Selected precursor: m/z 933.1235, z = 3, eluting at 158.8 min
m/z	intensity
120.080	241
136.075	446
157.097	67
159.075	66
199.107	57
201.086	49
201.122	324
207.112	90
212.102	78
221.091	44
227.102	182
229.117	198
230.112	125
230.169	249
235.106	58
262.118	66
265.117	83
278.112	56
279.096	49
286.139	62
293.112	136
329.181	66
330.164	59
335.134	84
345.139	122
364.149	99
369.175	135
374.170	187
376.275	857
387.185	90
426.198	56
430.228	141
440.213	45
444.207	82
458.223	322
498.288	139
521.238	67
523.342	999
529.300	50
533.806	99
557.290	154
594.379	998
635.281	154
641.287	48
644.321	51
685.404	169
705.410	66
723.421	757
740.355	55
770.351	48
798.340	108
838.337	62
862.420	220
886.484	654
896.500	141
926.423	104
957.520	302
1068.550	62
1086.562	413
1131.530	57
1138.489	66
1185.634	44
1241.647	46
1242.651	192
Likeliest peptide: DITGAVSNPEFFNYGVEAYEAFK[+229.1629]
Confidence in the match: 99%
Runners-up: n/a
Elemental formula: C127[13C]4H186N27[15N]O40
Calculated monoisotopic mass: 2796.3486 Da
Intensity explained: 87%
Cleavages seen: 16 of 22
Taxon: Felis catus
Order not fixed by the main ion series: D1-I2, N8-F11, F12-Y14
Peak identities: 376.275 is y(1)+; 523.342 is y(2)+; 594.379 is y(3)+; 723.421 is y(4)+; 886.484 is y(5)+; 957.520 is y(6)+; 1086.562 is y(7)+; 1185.634 is y(8)+; 1242.651 is y(9)+; 229.117 is b(2)+; 330.164 is b(3)+; 387.185 is b(4)+; 458.223 is b(5)+; 557.290 is b(6)+; 644.321 is b(7)+; 1131.530 is b(11)+; 705.410 is y(4)-H2O+; 1068.550 is y(7)-H2O+; 369.175 is b(4)-H2O+; 440.213 is b(5)-H2O+; 740.355 is b(8)-H2O+; 201.122 is a(2)+; 430.228 is a(5)+; 529.300 is a(6)+; 157.097 is GV internal; 159.075 is TG internal; 199.107 is PE-CO internal; 201.086 is EA internal; 207.112 is AY-CO internal; 212.102 is NP internal; 221.091 is YG internal; 227.102 is PE internal; 230.112 is TGA internal; 235.106 is AY internal; 262.118 is FN internal; 265.117 is YE-CO internal; 278.112 is NY internal; 286.139 is GVE internal; 293.112 is YE internal; 329.181 is TGAV internal; 335.134 is NYG internal; 364.149 is EAY internal; 374.170 is PEF internal; 521.238 is PEFF internal; 635.281 is PEFFN internal; 798.340 is PEFFNY internal; 120.080 is imm. F; 136.075 is imm. Y; 230.169 is cleaved tag

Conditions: The sample material stems from Felis catus. Conditions of this sample: material: kidney cortex. Proteolysis was carried out with trypsin. The mass spectrometer used for acquisition was Orbitrap Fusion Lumos.